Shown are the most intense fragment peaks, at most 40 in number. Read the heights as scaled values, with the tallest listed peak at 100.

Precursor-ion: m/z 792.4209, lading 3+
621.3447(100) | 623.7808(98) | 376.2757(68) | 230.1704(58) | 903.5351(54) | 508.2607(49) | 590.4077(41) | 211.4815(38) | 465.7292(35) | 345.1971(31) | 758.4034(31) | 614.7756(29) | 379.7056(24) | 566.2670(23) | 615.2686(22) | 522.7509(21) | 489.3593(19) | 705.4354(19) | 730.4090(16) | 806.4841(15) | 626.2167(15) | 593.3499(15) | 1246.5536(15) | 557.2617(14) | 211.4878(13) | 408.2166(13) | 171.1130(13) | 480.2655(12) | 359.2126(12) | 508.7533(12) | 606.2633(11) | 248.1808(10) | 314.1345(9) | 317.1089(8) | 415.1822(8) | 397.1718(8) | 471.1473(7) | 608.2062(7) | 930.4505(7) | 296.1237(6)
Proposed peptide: (tmt)-DYLHGDNSDIIPTDTIK(tmt)
Match probability: 99%
Not ruled out: none
Mods: a TMT 6/10/11-plex tag on the N-terminus and a TMT 6/10/11-plex tag on K17
Formula: C99[13C]8H169N23[15N]2O35
Precursor mass error: -0.6 ppm
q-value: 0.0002
Protein match: Uricase (Uox, P25688)
Position in protein: 56-72
Protein's organism: Mus musculus
Neutral mass: 2374.241 Da
Order not fixed by the main ion series: none
Annotation:
621.3447(100) <b3> | 623.7808(98) <b9++> | 376.2757(68) <y1> | 230.1704(58) <intact tag> | 903.5351(54) <y6> | 508.2607(49) <b2> | 590.4077(41) <y3> | 211.4815(38) <?> | 465.7292(35) <b6++> | 345.1971(31) <b1> | 758.4034(31) <b4> | 614.7756(29) <b9-H2O++> | 379.7056(24) <b4++> | 566.2670(23) <b8++> | 615.2686(22) <b9-NH3++> | 522.7509(21) <b7++> | 489.3593(19) <y2> | 705.4354(19) <y4> | 730.4090(16) <a4> | 806.4841(15) <y5> | 626.2167(15) <?> | 593.3499(15) <a3> | 1246.5536(15) <b9> | 557.2617(14) <b8-H2O++> | 211.4878(13) <?> | 408.2166(13) <b5++> | 171.1130(13) <?> | 480.2655(12) <a2> | 359.2126(12) <?> | 508.7533(12) <?> | 606.2633(11) <?> | 248.1808(10) <?> | 314.1345(9) <internal PTD> | 317.1089(8) <internal DNS> | 415.1822(8) <internal PTDT> | 397.1718(8) <?> | 471.1473(7) <?> | 608.2062(7) <?> | 930.4505(7) <b6> | 296.1237(6) <internal PTD-H2O>

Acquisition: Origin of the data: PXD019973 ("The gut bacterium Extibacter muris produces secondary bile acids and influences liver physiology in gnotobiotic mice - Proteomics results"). The biological source of the sample is Mus musculus. The sample: material: liver. Digest: trypsin. The peptides were measured on Q Exactive HF.